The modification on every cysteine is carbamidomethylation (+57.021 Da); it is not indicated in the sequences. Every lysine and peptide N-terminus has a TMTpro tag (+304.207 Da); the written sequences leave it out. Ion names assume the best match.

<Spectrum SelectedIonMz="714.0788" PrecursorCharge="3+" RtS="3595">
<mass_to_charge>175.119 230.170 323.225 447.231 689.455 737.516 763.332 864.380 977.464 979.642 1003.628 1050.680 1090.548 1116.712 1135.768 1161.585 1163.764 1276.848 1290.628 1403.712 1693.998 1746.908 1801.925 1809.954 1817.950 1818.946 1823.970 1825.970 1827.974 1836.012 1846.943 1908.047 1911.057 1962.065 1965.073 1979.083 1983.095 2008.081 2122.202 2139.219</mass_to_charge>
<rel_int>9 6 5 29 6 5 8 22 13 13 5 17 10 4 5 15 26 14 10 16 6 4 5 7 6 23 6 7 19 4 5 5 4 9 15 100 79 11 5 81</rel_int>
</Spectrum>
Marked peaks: 175.119 (y1 +R), 447.231 (y4 +SAN), 763.332 (y7 +SND), 864.380 (y8 +T), 977.464 (y9 +I), 1090.548 (y10 +L), 1161.585 (y11 +A), 1290.628 (y12 +E), 1403.712 (y13 +L), 737.516 (b1 +K), 979.642 (b3 +LE), 1050.680 (b4 +A), 1163.764 (b5 +L), 1276.848 (b6 +I), 689.455 (b7^2 +T), 1693.998 (b10 +SND), 1135.768 (a5)
Potential peptides:
- KLEALITSNDSANR - 99%
PTMs: only the fixed ones
Precursor neutral mass: 2139.215 Da
Residues whose order the peaks leave open: S8-D10, S11-N13

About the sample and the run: Sampled organism(s): Rattus norvegicus. Sample conditions: material: hippocampus; time: aged (70 weeks old at start); tmt mix: ethanol gavage and water gavage rats; fraction: 12. The protease here was trypsin. Data were collected on Q Exactive HF.